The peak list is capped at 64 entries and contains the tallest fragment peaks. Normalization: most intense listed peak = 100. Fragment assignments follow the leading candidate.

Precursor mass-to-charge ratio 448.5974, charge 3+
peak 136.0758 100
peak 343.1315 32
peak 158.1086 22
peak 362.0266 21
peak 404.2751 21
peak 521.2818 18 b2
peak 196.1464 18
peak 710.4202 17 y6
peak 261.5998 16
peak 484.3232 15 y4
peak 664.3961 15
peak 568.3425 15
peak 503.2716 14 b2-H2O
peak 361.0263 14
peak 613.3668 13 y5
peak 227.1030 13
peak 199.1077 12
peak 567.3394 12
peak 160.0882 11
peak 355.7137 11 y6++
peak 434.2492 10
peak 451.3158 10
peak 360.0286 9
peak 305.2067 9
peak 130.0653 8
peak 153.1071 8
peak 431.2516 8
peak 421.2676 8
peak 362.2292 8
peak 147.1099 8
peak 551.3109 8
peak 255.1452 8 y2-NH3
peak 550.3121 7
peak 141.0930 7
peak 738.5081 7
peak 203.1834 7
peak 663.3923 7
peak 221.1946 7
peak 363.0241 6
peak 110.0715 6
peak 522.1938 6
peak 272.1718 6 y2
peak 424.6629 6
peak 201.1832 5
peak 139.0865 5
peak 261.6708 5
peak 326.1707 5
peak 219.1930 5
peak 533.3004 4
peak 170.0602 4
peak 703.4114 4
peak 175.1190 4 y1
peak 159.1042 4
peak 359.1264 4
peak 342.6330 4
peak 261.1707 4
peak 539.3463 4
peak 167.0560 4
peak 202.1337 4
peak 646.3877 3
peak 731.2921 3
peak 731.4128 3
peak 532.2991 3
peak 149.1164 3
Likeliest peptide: [+304.2054]-ESLPEVIPR, firm, 99%
Formula: C53[13C]7H102N15[15N]O18
Matched intensity: 16%
Protein: Uncharacterized protein (C7M84_009146, A0A3R7M492)
Organism: Penaeus vannamei
Stretches of unproven order: E1-S2, V6-I7

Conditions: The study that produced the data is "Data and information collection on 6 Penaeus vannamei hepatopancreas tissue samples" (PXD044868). The sample originates from Penaeus vannamei. Sample details: material: hepatopancreas; treatment: white spot syndrome virus infection; time: 12 h post infection. Digested with trypsin. Measured on Q Exactive HF.